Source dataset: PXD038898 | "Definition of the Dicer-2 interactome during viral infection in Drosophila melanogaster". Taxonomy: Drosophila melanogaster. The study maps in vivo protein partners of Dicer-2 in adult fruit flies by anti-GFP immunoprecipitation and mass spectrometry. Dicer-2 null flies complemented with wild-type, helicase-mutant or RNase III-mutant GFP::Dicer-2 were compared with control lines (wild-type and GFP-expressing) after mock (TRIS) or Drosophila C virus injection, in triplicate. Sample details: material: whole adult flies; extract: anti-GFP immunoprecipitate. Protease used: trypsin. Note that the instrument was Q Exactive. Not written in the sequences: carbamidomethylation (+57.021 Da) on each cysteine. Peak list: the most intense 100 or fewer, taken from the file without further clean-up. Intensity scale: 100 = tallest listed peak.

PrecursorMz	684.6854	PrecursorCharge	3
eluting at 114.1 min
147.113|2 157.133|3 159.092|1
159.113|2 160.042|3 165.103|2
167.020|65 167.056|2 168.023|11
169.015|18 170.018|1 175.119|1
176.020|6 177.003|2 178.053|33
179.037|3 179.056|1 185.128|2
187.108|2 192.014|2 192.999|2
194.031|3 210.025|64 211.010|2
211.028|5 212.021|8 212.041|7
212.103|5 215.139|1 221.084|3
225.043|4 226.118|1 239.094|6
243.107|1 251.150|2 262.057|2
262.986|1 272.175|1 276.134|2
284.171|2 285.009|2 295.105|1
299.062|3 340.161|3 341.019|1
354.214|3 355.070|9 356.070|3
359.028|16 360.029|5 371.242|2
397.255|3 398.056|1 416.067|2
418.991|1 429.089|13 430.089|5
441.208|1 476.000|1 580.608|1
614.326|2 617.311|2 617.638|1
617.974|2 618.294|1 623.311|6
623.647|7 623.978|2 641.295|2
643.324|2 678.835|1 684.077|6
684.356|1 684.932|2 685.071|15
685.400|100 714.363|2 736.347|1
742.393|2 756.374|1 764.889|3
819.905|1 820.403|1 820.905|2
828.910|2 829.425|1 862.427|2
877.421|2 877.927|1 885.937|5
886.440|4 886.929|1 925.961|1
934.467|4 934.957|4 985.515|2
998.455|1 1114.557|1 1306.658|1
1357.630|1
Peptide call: IAPNQTAELEDKVMDLHK
Confidence: good
Modifications: none
Monoisotopic mass: 2051.0357 Da
Precursor error: -0.7 ppm
Explained intensity: 12%
Bond coverage: 13 of 17
Measured neutral mass: 2051.034 Da
Peak identities: 147.11 y1, 157.13 a2, 185.13 b2, 284.17 y2, 397.26 y3, 614.33 y10(2+), 623.31 y16(3+), 623.65 y16(3+)+i, 623.98 y16(3+)+2i, 643.32 y5, 714.36 y12(2+), 742.39 y6, 756.37 y13-NH3(2+), 764.89 y13(2+), 819.91 y14-H2O(2+), 820.40 y14-H2O(2+)+i, 820.91 y14-H2O(2+)+2i, 828.91 y14(2+), 877.42 y15-NH3(2+), 877.93 y15-NH3(2+)+i, 885.94 y15(2+), 886.44 y15(2+)+i, 925.96 y16-NH3(2+), 934.47 y16(2+), 985.52 y8, 1114.56 y9